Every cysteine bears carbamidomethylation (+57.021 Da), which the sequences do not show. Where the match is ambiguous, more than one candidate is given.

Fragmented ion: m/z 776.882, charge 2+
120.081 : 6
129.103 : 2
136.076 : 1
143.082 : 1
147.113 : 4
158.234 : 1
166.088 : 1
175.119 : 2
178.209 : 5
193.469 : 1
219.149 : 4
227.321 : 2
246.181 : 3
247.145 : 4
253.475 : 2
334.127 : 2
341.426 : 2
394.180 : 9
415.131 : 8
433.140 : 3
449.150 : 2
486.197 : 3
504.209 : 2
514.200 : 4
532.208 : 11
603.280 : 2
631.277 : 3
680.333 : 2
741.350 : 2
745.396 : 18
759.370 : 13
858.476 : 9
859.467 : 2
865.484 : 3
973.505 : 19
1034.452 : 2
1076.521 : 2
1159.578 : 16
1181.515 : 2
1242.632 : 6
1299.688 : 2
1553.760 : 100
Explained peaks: imm F 120.081; y(1) 175.119; a(2) 219.149; b(2) 247.145; b(3) 394.180; int. M[Oxidation]WD 449.150; y(7) 745.396; y(8) 858.476; y(9) 973.505; y(10) 1159.578
ID: FVM[Oxidation]WDLGGQQSLR (prob. 99%)
Modifications: oxidation on M3
Elemental formula: C69H105N19O20S
Cleavages seen: 6 of 12
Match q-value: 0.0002

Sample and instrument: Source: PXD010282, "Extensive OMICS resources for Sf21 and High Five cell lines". Organisms in this study: Spodoptera frugiperda and Trichoplusia ni. enzyme=trypsin. Where isotope peaks gave a fragment's charge, it was converted to its singly charged m/z.